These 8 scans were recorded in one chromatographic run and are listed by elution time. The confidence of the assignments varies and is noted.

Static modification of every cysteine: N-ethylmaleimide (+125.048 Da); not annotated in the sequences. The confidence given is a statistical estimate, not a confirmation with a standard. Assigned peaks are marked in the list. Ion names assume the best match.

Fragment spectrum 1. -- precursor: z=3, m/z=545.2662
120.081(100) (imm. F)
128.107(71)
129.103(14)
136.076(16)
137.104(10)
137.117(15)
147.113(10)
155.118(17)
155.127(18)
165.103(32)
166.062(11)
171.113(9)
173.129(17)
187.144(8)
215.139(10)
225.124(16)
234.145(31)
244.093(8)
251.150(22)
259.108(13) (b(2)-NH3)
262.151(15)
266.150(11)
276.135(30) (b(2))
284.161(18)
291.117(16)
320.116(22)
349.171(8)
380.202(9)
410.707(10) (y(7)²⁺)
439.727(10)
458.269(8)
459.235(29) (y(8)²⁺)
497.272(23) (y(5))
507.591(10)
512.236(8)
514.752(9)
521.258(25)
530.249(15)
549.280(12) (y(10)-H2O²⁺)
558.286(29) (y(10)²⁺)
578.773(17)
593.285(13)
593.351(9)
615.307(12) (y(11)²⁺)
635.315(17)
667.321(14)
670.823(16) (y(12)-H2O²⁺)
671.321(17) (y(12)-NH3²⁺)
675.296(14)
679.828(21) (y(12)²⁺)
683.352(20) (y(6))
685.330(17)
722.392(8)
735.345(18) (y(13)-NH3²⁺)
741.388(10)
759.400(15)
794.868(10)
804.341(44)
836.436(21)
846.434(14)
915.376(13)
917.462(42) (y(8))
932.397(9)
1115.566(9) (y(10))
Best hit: FQENPTPHWGPGTR[+10.0083]
How sure: 99%
Not ruled out: nothing close

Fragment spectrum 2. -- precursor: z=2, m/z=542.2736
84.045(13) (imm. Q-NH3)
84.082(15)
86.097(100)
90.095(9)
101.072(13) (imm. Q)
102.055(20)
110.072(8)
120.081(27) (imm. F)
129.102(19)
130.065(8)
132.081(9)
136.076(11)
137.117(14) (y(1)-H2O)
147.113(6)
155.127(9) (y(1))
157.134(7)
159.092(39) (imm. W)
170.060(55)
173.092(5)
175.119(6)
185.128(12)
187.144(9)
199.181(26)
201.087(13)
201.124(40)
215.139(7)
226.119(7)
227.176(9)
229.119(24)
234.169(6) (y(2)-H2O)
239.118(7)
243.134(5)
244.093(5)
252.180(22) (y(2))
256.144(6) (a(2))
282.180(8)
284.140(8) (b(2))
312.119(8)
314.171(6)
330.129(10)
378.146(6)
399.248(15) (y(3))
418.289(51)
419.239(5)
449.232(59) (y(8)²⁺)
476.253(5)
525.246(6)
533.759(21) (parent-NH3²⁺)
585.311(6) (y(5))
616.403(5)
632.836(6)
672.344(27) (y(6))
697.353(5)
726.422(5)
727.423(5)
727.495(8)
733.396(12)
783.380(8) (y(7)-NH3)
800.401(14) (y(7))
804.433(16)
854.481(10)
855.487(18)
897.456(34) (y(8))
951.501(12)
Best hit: WPQSADFPK[+8.0142]
How sure: 99%
Not ruled out: nothing close

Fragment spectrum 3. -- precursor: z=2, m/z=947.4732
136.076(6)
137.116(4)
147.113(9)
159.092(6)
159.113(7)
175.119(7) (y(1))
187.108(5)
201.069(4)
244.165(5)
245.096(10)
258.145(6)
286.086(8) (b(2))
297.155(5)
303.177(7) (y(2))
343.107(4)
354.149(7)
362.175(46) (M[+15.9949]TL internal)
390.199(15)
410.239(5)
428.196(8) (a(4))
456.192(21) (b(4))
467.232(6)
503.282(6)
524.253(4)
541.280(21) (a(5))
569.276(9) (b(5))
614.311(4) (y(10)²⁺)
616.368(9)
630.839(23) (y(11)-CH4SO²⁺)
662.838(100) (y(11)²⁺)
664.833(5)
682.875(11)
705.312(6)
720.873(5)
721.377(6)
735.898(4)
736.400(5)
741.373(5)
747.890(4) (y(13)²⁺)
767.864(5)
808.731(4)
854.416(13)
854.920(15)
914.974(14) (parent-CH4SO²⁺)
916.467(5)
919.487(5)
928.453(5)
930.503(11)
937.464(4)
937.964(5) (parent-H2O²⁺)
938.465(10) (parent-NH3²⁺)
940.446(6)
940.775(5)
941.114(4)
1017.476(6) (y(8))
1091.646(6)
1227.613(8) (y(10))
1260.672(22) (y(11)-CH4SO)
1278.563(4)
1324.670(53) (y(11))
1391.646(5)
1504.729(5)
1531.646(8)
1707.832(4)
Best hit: GCIGLPPISHM[+15.9949]TLEQR picked at isotope +1
How sure: 80%
Not ruled out: nothing close

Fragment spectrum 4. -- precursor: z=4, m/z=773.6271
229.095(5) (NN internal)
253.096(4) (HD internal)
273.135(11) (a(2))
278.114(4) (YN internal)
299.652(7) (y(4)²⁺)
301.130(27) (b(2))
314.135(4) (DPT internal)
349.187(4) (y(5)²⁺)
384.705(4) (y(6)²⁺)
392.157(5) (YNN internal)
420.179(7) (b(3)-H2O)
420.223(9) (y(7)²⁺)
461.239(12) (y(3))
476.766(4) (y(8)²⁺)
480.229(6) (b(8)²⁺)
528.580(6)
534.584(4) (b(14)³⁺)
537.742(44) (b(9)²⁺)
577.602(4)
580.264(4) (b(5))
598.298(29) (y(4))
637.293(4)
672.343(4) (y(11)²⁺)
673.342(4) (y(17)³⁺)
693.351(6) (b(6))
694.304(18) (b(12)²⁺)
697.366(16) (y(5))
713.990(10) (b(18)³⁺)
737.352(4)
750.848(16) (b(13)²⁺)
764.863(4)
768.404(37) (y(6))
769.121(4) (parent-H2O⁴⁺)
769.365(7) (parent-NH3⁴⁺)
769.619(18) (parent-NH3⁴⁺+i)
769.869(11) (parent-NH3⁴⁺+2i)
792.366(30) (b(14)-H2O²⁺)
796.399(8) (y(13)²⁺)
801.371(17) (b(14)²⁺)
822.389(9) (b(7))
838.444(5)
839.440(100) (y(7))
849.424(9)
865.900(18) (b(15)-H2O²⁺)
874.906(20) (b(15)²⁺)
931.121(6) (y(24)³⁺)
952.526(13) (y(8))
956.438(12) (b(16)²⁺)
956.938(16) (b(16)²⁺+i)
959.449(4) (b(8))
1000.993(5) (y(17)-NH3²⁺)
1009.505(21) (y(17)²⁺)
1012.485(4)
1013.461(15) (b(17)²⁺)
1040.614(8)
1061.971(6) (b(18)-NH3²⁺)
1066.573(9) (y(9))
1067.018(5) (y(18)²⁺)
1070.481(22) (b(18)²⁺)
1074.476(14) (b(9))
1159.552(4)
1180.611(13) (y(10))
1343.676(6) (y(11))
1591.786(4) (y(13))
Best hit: HYHAAIEHDPTDITFYNNIAAVHFER[+10.0083]
How sure: 99%
Not ruled out: nothing close

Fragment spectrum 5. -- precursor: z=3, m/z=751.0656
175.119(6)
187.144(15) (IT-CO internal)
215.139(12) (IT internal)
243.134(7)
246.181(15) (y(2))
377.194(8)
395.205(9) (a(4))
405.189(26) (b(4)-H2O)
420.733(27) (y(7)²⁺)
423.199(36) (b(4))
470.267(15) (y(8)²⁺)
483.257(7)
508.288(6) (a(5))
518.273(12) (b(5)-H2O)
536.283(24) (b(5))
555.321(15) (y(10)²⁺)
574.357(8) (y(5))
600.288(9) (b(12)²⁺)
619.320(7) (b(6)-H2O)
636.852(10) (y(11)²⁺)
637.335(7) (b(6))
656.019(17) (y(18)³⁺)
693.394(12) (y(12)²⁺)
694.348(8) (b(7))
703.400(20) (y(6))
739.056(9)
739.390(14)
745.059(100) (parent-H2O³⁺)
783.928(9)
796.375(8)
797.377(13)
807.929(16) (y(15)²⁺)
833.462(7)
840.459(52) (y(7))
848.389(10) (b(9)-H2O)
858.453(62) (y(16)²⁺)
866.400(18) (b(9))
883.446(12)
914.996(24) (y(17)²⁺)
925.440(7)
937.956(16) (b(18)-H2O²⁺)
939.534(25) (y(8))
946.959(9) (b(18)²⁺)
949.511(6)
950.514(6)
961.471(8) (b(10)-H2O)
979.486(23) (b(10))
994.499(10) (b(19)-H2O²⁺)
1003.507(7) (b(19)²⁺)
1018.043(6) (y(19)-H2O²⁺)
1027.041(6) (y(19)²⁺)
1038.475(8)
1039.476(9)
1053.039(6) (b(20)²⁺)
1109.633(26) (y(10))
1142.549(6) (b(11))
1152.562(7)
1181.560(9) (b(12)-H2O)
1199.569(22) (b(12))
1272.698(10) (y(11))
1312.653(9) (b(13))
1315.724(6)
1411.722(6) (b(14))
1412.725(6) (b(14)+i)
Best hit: [+42.0106]-VGSHITGGDLYGLVHENTLVK
How sure: 65%
Not ruled out: nothing close

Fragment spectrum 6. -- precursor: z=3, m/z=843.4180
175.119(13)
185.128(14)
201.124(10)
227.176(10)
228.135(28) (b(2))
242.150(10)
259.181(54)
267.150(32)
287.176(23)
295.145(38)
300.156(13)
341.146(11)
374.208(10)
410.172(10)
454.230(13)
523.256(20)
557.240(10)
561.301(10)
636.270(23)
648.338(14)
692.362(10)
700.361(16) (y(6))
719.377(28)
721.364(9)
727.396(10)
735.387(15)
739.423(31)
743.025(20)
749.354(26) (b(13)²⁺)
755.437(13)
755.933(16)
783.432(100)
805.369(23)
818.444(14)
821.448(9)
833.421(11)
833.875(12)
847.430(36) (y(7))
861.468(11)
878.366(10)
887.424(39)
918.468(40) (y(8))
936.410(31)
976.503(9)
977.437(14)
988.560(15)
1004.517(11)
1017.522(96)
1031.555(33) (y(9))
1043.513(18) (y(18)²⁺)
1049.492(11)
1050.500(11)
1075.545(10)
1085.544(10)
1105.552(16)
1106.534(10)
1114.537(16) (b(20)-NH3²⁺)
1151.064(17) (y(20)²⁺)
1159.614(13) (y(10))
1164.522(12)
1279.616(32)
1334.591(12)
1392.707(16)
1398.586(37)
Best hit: LNNTM[+15.9949]LDEHTALQLAFSSLEEK[+8.0142]
How sure: 85%
Not ruled out: nothing close

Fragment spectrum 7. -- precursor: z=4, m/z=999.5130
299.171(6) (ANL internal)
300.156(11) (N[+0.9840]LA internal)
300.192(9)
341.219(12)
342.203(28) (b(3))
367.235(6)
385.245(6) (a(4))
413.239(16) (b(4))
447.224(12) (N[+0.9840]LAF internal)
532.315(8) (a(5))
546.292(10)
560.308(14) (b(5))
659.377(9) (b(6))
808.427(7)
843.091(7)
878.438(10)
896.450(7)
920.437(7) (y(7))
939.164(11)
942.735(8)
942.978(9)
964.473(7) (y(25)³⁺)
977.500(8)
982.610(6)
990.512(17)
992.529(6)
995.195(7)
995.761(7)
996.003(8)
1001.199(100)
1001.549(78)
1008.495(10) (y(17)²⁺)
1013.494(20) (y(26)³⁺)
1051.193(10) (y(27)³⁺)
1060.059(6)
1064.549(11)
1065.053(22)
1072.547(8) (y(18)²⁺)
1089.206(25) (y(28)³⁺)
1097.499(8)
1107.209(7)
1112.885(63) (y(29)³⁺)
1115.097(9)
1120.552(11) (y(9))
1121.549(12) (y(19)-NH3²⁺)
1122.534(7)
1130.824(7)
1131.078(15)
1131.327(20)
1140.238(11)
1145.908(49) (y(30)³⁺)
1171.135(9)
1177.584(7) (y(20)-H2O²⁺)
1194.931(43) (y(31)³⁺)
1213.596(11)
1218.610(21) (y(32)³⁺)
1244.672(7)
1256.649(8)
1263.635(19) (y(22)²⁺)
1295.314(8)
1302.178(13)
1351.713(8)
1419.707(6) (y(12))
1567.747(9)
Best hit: LN[+0.9840]LAFVANLFNNHPGLDKPEQIEGLESIEETREEK
How sure: 85%
Not ruled out: nothing close

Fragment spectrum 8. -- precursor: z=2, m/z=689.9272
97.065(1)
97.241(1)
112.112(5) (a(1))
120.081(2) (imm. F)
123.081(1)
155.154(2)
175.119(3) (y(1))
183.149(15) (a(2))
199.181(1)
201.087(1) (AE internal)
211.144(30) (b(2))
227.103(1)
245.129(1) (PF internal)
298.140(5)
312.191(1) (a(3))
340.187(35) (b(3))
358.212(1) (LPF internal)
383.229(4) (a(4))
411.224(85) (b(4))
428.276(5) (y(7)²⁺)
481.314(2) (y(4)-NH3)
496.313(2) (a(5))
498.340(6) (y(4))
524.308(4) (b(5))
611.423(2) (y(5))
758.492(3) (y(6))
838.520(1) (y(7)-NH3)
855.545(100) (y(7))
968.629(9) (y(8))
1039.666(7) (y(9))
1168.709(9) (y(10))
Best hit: [+26.0157]-IAEALPFLPLLR
How sure: 90%
Not ruled out: nothing close

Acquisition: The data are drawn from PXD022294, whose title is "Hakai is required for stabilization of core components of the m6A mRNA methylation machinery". The sample was sourced from Drosophila melanogaster. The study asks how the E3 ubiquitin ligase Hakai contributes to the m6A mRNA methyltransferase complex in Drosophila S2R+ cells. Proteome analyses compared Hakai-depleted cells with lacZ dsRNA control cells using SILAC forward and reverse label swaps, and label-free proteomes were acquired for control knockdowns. Proteins were proteolysed with trypsin. Instrument: Q Exactive Plus, HCD.